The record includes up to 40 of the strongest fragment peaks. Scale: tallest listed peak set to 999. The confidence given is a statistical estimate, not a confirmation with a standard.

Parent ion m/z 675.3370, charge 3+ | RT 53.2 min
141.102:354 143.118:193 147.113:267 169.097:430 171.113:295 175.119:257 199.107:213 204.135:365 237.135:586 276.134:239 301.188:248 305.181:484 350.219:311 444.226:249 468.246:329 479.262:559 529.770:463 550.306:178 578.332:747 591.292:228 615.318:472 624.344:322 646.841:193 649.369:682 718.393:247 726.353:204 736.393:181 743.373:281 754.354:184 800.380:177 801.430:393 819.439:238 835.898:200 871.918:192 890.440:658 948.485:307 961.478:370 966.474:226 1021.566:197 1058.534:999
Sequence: VHLEVASTEPAFQFYTGK - 90%
Mods: none; Calculated mass: 2023.0051 Da; Protein: Bifunctional protein GAL10 (BJF96_g4974, A0A2J8DBN5); Location: 267-284; Protein's organism: Verticillium dahliae; Observed mass: 2022.989 Da; Residues the ladder does not order: V1-H2, T8-E9
Ion assignments: 1058.534 = y9; 578.332 = b5; 649.369 = b6; 890.440 = y7; 237.135 = b2; 479.262 = b4; 305.181 = y3; 615.318 = y5; 529.770 = y9++; 169.097 = internal PA; 961.478 = y8; 204.135 = y2; 141.102 = internal PA-CO; 468.246 = y4; 350.219 = b3; 948.485 = b9-H2O; 171.113 = internal VA; 743.373 = y6; 147.113 = y1; 444.226 = internal PAFQ; 718.393 = b7-H2O; 276.134 = internal FQ; 819.439 = b8-H2O; 591.292 = internal PAFQF; 726.353 = y6-NH3; 143.118 = internal VA-CO; 754.354 = internal PAFQFY; 736.393 = b7

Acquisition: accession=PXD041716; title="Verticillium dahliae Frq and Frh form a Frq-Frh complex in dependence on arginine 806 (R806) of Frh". The biological source of the sample is Verticillium dahliae JR2. Digestion protease: trypsin. The measurements used Q Exactive HF as the mass spectrometer and HCD for fragmentation.